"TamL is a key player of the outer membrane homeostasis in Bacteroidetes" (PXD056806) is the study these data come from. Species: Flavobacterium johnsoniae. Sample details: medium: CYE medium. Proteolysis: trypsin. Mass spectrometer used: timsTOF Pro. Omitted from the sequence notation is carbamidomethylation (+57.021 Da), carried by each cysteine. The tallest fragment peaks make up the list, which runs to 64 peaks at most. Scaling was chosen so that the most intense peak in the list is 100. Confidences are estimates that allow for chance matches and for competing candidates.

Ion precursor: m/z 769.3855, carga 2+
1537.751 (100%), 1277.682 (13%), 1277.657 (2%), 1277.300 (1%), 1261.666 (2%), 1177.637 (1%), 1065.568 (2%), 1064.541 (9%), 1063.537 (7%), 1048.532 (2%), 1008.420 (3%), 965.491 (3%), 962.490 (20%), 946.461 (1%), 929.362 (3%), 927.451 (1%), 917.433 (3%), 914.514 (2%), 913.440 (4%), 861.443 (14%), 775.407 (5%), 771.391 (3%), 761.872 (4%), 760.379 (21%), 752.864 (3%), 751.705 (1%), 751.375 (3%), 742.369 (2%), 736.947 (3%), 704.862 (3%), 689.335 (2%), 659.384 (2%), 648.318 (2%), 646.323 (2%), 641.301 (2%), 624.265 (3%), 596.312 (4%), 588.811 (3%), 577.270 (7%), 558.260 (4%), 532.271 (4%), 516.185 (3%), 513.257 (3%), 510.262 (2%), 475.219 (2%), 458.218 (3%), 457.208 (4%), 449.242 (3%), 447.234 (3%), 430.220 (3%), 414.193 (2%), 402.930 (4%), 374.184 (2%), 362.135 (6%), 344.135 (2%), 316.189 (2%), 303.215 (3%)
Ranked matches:
* EMTLTTSDEQVRK (0.99)
Error: +7.2 ppm
Cleavages seen: 9 of 12
Protein: Cytochrome c oxidase subunit 3 (SAMN05444388_101255, A0A1M5G4Y6)
Protein positions: 2-14
Precursor neutral mass: 1536.756 Da
Residues whose order the peaks leave open: S7-D8, Q10-V11, R12-K13
Marked peaks: y2 (303.215) | internal TLT (316.189) | b3 (362.135) | b4-H2O (457.208) | b4 (475.219) | y9++ (532.271) | b5-H2O (558.260) | y10++ (588.811) | y5 (659.384) | y12++ (704.862) | prec-H2O++ (760.379) | y7 (861.443) | y8 (962.490) | b9 (1008.420) | y9 (1063.537) | y9 M+1 (1064.541) | y11 (1277.682) | prec (1537.751)